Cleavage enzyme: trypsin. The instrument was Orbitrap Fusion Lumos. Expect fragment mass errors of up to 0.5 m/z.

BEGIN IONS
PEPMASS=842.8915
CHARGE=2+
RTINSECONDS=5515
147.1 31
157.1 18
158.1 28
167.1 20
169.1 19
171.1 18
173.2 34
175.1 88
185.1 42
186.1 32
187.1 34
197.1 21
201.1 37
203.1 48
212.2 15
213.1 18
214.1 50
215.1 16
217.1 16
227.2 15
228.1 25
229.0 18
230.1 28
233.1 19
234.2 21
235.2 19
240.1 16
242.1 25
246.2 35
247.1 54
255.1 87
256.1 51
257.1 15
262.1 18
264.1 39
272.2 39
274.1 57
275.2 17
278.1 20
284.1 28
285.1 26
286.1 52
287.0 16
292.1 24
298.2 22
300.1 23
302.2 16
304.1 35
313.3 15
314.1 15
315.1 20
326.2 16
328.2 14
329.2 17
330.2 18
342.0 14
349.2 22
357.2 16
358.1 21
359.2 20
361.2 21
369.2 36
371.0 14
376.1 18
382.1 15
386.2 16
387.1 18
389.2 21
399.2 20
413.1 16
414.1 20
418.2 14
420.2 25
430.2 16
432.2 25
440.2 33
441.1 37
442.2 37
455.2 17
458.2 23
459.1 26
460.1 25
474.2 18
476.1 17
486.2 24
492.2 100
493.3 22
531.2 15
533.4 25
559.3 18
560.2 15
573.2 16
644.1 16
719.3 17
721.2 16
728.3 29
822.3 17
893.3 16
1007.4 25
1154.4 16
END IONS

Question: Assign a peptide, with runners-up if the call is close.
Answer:
#1 MATLNFNATGGDGYPR (prob. 99%)

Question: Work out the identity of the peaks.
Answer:
mz,ion
272.2,y2
492.2,y4
721.2,y7
822.3,y8
893.3,y9
1007.4,y10
1154.4,y11
203.1,b2
304.1,b3
531.2,b5
157.1,y1-H2O
158.1,y1-NH3
418.2,y3-NH3
185.1,b2-H2O
286.1,b3-H2O
399.2,b4-H2O
389.2,a4
175.1,y1 or a2
493.3,y4 13C

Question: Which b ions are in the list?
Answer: b2, b3 and b5.

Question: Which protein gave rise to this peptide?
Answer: Protein UshA (ushA, P07024), residues 493 to 508.